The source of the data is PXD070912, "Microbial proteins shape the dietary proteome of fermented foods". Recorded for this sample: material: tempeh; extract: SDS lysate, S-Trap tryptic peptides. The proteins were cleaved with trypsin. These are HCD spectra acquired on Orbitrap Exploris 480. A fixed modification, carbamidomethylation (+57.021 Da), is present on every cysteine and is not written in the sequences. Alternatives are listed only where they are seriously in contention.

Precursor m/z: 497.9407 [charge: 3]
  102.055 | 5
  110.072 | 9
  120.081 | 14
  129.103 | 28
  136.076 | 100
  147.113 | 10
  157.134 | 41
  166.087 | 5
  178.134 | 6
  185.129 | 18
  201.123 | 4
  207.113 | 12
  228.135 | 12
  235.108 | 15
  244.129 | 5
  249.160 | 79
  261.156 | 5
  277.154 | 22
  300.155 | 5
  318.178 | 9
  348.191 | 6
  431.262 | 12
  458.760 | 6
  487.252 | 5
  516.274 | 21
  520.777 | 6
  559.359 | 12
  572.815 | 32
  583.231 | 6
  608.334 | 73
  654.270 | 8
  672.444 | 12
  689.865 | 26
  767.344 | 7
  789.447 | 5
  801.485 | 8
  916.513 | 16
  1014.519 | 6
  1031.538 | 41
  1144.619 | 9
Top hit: LYALDDELKLGNK (prob. 99%)
Mods: none; Elemental formula: C67H110N16O22; Error: +1.5 ppm; Cleavages seen: 12 of 12; Order taken from the database: none
Peak labels: immonium E = 102.06 | y1-H2O = 129.10 | immonium Y = 136.08 | y1 = 147.11 | internal-AL-CO = 157.13 | internal-AL = 185.13 | internal-YA-CO = 207.11 | internal-YA = 235.11 | y2-NH3 = 244.13 | a2 = 249.16 | y2 = 261.16 | b2 = 277.15 | internal-ALD = 300.16 | y3 = 318.18 | b3 = 348.19 | y4 = 431.26 | y8^2 = 458.76 | y9^2 = 516.27 | y5 = 559.36 | y10^2 = 572.82 | y11^2 = 608.33 | y6 = 672.44 | y12^2 = 689.87 | y7 = 801.49 | y8 = 916.51 | y9-NH3 = 1014.52 | y9 = 1031.54 | y10 = 1144.62